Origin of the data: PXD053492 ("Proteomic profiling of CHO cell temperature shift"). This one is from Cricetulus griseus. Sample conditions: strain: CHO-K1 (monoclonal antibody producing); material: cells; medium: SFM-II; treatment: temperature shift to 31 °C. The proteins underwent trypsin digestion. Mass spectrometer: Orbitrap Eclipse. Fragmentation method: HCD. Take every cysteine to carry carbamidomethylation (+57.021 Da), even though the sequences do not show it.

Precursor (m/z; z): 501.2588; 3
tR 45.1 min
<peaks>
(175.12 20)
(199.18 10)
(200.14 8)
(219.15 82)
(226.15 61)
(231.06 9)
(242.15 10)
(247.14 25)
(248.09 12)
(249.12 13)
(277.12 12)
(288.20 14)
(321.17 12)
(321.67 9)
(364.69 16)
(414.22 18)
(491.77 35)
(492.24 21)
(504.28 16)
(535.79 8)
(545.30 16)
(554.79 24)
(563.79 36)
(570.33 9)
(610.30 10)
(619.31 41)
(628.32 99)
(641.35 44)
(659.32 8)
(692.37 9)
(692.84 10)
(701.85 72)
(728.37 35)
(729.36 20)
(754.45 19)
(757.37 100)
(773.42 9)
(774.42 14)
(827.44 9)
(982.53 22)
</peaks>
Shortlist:
1) VFEGSPKPDEQLR	near certain
Bond coverage: 7 of 12 | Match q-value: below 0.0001 | Protein match: Neutral cholesterol ester hydrolase 1 (Nceh1, G3H6H1) | Protein positions: 94-106 | Neutral mass: 1500.755 Da | Order not shown by the fragments: G4-S5, P6-D9, E10-Q11
Labelled peaks: 175.12 -> y1 | 219.15 -> a2 | 226.15 -> internal PK | 242.15 -> internal QL | 247.14 -> b2 | 249.12 -> internal FE-CO | 277.12 -> internal FE | 288.20 -> y2 | 364.69 -> b7-NH3(2+) | 491.77 -> y8(2+) | 545.30 -> y4 | 554.79 -> y10-H2O(2+) | 563.79 -> y10(2+) | 619.31 -> y11-H2O(2+) | 628.32 -> y11(2+) | 692.84 -> y12-H2O(2+) | 701.85 -> y12(2+) | 982.53 -> y8